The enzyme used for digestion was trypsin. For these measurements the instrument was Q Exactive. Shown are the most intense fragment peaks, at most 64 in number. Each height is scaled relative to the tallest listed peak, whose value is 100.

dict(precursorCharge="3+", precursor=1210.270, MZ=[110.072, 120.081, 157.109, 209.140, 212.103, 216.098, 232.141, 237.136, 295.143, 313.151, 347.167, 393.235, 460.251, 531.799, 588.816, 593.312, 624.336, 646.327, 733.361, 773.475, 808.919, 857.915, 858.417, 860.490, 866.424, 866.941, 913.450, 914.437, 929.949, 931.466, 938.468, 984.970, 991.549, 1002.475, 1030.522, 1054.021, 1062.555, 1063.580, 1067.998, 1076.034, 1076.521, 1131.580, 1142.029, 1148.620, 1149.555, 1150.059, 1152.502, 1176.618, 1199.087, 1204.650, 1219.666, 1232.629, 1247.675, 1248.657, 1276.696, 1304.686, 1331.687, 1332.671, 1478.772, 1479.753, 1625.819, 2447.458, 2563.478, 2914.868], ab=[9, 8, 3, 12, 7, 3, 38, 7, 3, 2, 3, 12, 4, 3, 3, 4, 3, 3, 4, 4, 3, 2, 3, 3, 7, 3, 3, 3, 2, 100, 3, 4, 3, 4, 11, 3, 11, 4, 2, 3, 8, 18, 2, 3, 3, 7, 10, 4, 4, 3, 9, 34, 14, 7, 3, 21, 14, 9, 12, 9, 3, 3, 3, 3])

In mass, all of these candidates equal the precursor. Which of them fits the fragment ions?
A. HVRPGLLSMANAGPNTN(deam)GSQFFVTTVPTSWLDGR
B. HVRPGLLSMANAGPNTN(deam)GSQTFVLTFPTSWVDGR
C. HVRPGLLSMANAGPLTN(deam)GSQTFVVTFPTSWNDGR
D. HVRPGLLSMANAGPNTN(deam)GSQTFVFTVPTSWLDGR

The peptide is HVRPGLLSMANAGPNTN(deam)GSQFFVTTVPTSWLDGR (A). Matched b and y ions stand at 29 for A, 18 for B, 12 for C and 23 for D.

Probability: 98%
Annotated peaks:
  110.072 imm H
  120.081 imm F
  157.109 y1-H2O+
  209.140 a2+
  212.103 int. PN
  216.098 int. NT
  232.141 y2+
  237.136 b2+
  295.143 int. FF
  313.151 int. PNT
  347.167 y3+
  393.235 b3+
  460.251 y4+
  531.799 b10++
  588.816 b11++
  624.336 b12++
  646.327 y5+
  733.361 y6+
  773.475 b7+
  808.919 b16++
  857.915 b17-NH3++
  858.417 b17-NH3++ isotope
  866.424 b17++
  913.450 y8-H2O+
  914.437 y8-NH3+
  929.949 b19-NH3++
  931.466 y8+
  938.468 b19++
  991.549 b9+
  1002.475 b20++
  1030.522 y9+
  1076.034 b21++
  1131.580 y10+
  1149.555 b22++
  1150.059 b22++ isotope
  1176.618 b11+
  1199.087 b23++
  1219.666 a12+
  1232.629 y11+
  1247.675 b12+
  1276.696 a13+
  1304.686 b13+
  1331.687 y12+
  1478.772 y13+
  1625.819 y14+